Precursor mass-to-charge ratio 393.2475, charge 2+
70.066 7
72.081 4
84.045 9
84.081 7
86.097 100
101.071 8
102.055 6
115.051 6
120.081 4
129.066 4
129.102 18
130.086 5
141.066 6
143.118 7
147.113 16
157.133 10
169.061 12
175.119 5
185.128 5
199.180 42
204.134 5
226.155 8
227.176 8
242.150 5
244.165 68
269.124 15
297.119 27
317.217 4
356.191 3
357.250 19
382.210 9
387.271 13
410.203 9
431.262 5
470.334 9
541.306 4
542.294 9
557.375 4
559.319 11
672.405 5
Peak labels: {"immonium L/I": 86.10, "a2": 199.18, "y1-H2O": 129.10, "y1": 147.11, "y5": 559.32, "immonium Q-NH3": 84.05, "y5-NH3": 542.29, "immonium Q": 101.07, "b2": 227.18, "immonium K-NH3": 84.08, "int. LQ": 242.15, "y1-NH3": 130.09, "y6": 672.41, "y4": 431.26, "y2": 204.13, "y3": 317.22, "int. LQN": 356.19}
Interpretation: LLQNLGK
Assignment confidence: 99%
Mods: none; Elemental formula: C35H64N10O10; Calculated mass: 784.4807 Da; Intensity explained: 50%; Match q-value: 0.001; From protein: Endophilin-A (PSYICH_LOCUS9731, A0A9P0GBG8); Taxon: Psylliodes chrysocephalus; Neutral mass: 784.480 Da; Stretches of unproven order: none

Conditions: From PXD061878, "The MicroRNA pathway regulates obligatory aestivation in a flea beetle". Sample source (organism): Psylliodes chrysocephalus. Sample details: material: whole body, adult females (pool of 4). enzyme=trypsin. MS instrument: Q Exactive | fragmentation: HCD.